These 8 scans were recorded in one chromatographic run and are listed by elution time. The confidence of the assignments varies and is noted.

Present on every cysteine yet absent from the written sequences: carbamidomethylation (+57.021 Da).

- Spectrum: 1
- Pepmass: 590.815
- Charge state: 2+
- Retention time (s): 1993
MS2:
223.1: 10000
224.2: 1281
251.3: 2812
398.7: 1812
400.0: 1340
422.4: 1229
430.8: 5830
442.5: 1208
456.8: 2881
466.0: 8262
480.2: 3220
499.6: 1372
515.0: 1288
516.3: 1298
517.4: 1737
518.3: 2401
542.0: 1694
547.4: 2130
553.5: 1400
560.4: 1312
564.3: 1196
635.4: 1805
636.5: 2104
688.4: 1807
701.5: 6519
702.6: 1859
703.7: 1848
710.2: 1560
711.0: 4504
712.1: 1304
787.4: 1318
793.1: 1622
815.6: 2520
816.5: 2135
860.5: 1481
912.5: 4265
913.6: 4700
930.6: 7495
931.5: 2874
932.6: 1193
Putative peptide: SYNN[Deamidated]ALEKLK
Probability: 0.85
Other possibilities: SYN[Deamidated]NALEKLK 0.10
Fragment matches for the first candidate: a2 223.1; b2 251.3; y8^2+ 466.0; b4 480.2; y4 517.4; y9^2+ 547.4; y6 701.5; y6 13C 702.6; y8 930.6; y8 13C 931.5

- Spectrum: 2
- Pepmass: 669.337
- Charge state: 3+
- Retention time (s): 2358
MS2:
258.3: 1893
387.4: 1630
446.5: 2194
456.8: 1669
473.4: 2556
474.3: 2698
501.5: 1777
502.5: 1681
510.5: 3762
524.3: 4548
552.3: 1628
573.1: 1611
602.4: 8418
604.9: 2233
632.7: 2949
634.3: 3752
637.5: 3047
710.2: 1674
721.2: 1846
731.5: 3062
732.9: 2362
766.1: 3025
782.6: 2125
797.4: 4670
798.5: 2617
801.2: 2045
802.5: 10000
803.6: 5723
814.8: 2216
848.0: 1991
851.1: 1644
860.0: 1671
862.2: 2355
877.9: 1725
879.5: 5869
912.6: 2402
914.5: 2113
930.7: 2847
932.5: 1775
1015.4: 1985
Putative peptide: ALQEKVQDYQAEQDALR selected as M+1
Probability: 0.99
Fragment matches: b8^2+ or y8-H2O^2+ 456.8; y4 474.3; b5-H2O 552.3; y5 602.4; y10^2+ 604.9; y6 731.5; y13^2+ 782.6; b7 797.4; b7 13C 798.5; y7 802.5; y7 13C 803.6; b8 912.6; y8 930.7

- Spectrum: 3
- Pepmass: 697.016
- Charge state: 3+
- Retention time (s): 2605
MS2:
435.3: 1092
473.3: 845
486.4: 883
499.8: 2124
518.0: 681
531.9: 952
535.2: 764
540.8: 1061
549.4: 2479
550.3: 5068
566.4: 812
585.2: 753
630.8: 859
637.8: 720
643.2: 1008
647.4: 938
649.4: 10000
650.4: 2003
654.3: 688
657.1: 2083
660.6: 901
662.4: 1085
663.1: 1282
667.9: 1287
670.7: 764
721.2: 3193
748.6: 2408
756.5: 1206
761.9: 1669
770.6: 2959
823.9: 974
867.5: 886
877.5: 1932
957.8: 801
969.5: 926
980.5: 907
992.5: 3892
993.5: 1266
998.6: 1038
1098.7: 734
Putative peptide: RLQQTQ[Deamidated]NQVDEVVDIM[Oxidation]R
Probability: 0.25
Other possibilities: RLQQ[Deamidated]TQNQVDEVVDIM[Oxidation]R 0.20; RLQ[Deamidated]QTQNQVDEVVDIM[Oxidation]R 0.20; RLQQTQN[Deamidated]QVDEVVDIM[Oxidation]R 0.15; another sequence or form 0.20
Fragment matches for the first candidate: y3 435.3; b8^2+ 499.8; b9^2+ 549.4; y4 550.3; y5 649.4; y5 13C 650.4; b11-H2O^2+ 662.4; b12^2+ 721.2; y6 748.6; b6 756.5; b13^2+ 770.6; y7 877.5; b8-H2O 980.5; y8 992.5; y8 13C 993.5; b8 998.6

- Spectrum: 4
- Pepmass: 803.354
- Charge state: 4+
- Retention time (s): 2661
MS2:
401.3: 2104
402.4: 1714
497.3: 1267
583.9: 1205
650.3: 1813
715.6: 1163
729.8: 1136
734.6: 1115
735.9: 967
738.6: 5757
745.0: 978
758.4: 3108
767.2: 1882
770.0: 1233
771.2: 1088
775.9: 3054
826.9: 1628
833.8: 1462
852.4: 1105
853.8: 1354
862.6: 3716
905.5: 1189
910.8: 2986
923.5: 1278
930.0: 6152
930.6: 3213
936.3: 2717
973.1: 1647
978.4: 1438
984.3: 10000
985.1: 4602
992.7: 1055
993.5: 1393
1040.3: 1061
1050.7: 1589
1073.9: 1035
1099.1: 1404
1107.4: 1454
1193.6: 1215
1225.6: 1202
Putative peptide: FIYGGCQGNNNNFQSEN[Deamidated]VCKDICSQKK
Probability: 0.25
Other possibilities: FIYGGCQGNNNN[Deamidated]FQSENVCKDICSQKK 0.20; FIYGGCQGNNNNFQ[Deamidated]SENVCKDICSQKK 0.15; FIYGGCQGNNN[Deamidated]NFQSENVCKDICSQKK 0.10; another sequence or form 0.30
Fragment matches for the first candidate: y9^2+ 583.9; y5 650.3; y18^3+ 738.6; y14^2+ 862.6; y23^3+ 910.8; y24^3+ 930.0; y15^2+ 936.3; y25^3+ 984.3; y16^2+ 993.5; y17^2+ 1050.7; y18^2+ 1107.4; b11 1225.6

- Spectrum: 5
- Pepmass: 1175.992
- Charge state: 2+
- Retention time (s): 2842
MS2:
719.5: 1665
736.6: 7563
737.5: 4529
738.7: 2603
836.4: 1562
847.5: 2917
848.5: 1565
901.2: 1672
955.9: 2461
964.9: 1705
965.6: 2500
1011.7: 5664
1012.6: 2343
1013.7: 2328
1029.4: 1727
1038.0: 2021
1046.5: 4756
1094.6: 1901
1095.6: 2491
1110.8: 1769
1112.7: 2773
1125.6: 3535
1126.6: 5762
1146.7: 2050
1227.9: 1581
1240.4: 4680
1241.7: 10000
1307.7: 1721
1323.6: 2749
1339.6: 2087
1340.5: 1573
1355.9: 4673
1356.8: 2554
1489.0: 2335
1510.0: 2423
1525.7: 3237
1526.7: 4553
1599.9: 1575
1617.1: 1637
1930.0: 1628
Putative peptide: FIYGGCQGNNNN[Deamidated]FQSENVCK
Probability: 0.35
Other possibilities: FIYGGCQGNNNNFQSEN[Deamidated]VCK 0.15; FIYGGCQGNNN[Deamidated]NFQSENVCK 0.15; FIYGGCQGNN[Deamidated]NNFQSENVCK 0.10; another sequence or form 0.25
Fragment matches for the first candidate: y6-NH3 719.5; y6 736.6; y6 13C 737.5; y7-NH3 847.5; y7-NH3 13C 848.5; y8 1011.7; y8 13C 1012.6; b10-NH3 1094.6; y9 1126.6; y10 1240.4; b12-NH3 1323.6; y13 1525.7

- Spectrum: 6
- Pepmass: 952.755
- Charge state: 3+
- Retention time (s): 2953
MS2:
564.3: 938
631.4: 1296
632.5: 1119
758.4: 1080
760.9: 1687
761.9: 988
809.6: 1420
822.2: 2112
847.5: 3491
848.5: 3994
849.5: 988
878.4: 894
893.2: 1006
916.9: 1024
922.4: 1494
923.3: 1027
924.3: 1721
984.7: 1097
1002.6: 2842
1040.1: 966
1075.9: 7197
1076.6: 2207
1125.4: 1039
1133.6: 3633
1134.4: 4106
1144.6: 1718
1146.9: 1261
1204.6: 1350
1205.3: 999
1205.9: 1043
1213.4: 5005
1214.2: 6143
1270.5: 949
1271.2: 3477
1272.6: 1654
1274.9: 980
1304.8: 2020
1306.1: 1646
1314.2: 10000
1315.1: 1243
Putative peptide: ACSLCDFCSLKLEQCHSETNLQR
Probability: 0.90
Fragment matches: a5 564.3; y5 631.4; y13^2+ 822.2; y7 847.5; y14^2+ 878.4; y15^2+ 922.4; b17-H2O^2+ 1040.1; y17^2+ 1075.9; y9 1144.6; y19^2+ 1213.4; y10 1272.6

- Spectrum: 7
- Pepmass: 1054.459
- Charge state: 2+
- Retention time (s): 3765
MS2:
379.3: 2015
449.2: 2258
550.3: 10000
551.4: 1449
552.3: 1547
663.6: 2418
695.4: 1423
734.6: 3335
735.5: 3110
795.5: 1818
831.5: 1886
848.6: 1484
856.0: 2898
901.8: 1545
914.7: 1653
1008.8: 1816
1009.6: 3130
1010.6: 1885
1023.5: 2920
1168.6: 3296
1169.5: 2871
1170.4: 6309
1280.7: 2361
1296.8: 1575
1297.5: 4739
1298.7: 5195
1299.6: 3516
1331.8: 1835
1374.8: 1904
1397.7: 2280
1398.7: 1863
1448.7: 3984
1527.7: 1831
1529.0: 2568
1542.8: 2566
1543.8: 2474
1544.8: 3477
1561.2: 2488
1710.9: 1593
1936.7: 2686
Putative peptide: SNSLYFVQCCN[Deamidated]AITCNR
Probability: 0.45
Other possibilities: SNSLYFVQ[Deamidated]CCNAITCNR 0.25; SNSLYFVQCCNAITCNR selected as M+1 0.20; SN[Deamidated]SLYFVQCCNAITCNR 0.10
Fragment matches for the first candidate: y3 449.2; y4 550.3; y4 13C 551.4; y5 663.6; b6-NH3 695.4; y6 734.6; y7-H2O 831.5; y8 1009.6; y8 13C 1010.6; y10-NH3 1280.7; y10 1297.5; b11 1374.8

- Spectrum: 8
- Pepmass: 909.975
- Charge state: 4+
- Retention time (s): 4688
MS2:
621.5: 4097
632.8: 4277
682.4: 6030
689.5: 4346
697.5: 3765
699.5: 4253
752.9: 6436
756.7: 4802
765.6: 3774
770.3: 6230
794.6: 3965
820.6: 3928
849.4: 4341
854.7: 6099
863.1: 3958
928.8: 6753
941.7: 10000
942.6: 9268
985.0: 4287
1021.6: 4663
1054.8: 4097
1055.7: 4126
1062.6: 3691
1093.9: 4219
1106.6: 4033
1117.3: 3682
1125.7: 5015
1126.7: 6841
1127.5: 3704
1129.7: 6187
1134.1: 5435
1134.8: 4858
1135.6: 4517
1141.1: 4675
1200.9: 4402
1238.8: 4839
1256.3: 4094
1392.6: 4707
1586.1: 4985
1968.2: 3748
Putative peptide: HVGDLGNVTAGKDGVATVYIEDSVIALSGDHSIIGR selected as M+1
Probability: 0.90
Fragment matches: y6 682.4; y8 854.7; y9 941.7; b20^2+ 985.0; b11 1021.6; y10 1054.8; b22^2+ 1106.6; y11 1125.7; y34^3+ 1134.1; y12 1238.8; b25^2+ 1256.3; b20 1968.2

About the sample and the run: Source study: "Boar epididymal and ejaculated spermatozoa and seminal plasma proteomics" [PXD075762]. Species of origin: Sus scrofa domesticus. SDS protein extraction, SDS-PAGE (4-20%) cut into 20 bands, in-gel digestion, C18 zip-tip cleanup; nanoLC (PepMap C18 50 cm, 90 min gradient) on LTQ Orbitrap Velos, positive DDA top-20 CID. Sample conditions: strain: Pietrain; material: epididymal spermatozoa; health: mature fertile; fraction: gel band 17; extract: SDS extraction, SDS-PAGE in-gel tryptic digest. Protein digestion was performed with trypsin. Spectra were acquired by CID fragmentation; the instrument was LTQ Orbitrap Velos. Expect fragment mass errors of up to 0.5 m/z.